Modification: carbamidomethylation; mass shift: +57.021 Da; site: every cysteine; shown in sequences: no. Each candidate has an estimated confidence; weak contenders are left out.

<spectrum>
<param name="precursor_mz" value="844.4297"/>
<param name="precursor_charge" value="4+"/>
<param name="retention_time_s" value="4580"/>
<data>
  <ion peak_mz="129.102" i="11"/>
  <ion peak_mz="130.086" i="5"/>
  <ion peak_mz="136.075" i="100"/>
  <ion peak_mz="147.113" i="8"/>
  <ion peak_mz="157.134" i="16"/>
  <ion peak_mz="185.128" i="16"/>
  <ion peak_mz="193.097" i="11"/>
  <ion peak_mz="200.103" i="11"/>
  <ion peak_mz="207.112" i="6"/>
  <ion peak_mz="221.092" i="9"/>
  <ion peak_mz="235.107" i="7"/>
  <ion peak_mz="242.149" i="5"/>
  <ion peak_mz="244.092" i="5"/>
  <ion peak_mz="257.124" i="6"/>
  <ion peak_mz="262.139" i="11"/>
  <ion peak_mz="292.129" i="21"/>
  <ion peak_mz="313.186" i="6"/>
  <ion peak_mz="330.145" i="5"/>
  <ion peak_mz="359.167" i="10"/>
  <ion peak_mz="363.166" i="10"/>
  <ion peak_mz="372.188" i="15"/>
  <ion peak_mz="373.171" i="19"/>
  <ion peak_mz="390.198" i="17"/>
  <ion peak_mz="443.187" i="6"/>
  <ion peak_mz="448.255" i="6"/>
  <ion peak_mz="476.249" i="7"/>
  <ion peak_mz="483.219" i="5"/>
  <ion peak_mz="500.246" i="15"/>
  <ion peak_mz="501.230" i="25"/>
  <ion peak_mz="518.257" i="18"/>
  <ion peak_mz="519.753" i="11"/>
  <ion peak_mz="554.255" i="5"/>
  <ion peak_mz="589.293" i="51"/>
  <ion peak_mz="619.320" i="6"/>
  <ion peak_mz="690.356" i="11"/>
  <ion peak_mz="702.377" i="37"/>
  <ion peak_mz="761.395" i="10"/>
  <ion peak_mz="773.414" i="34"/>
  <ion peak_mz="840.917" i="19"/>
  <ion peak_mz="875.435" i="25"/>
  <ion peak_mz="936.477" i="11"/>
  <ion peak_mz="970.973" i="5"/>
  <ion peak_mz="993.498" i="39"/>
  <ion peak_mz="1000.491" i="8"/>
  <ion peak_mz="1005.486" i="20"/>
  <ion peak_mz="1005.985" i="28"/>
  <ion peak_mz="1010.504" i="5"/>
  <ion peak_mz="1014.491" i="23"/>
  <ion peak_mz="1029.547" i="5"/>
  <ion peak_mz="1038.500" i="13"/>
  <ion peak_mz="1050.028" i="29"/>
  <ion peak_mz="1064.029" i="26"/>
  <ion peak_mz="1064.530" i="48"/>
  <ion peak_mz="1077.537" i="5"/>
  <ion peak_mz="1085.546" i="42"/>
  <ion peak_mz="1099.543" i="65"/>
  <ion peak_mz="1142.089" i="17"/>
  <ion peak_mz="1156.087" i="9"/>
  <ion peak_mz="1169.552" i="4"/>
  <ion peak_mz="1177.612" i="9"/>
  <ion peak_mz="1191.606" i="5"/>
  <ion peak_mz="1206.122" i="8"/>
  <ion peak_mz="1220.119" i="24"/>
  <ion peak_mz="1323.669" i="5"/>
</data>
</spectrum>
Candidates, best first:
1. SRDFLAANYMNLQRPYSVAIAGYALAQQDK [0.99]
PTMs: none | Calculated monoisotopic mass: 3373.6877 Da | Explained intensity: 86% | Bond coverage: 21 of 29 | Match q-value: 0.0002
Fragment annotation: 147.113 [y1]; 262.139 [y2]; 390.198 [y3]; 518.257 [y4]; 589.293 [y5]; 702.377 [y6]; 773.414 [y7]; 936.477 [y8]; 993.498 [y9]; 1064.530 [y10]; 1177.612 [y11]; 359.167 [b3]; 619.320 [b5]; 690.356 [b6]; 761.395 [b7]; 875.435 [b8]; 1038.500 [b9]; 519.753 [b9(2+)]; 840.917 [b14(2+)]; 970.973 [b16(2+)]; 1014.491 [b17(2+)]; 1064.029 [b18(2+)]; 1099.543 [b19(2+)]; 1156.087 [b20(2+)]; 1191.606 [b21(2+)]; 1220.119 [b22(2+)]; 129.102 [y1-18]; 130.086 [y1-17]; 372.188 [y3-18]; 373.171 [y3-17]; 500.246 [y4-18]; 501.230 [y4-17]; 1005.486 [b17-18(2+)]; 1005.985 [b17-17(2+)]; 1010.504 [a9]; 157.134 [int LA-28]; 185.128 [int LA]; 193.097 [int GY-28]; 200.103 [int AQ]; 207.112 [int YA-28]; 221.092 [int GY]; 235.107 [int YA]; 242.149 [int LQ]; 244.092 [int QD]; 257.124 [int QQ]; 292.129 [int AGY]; 313.186 [int LAQ]; 363.166 [int AGYA]; 443.187 [int AQQD]; 136.075 [Y immonium]

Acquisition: The sample was digested using trypsin. Analysis was carried out on Q Exactive.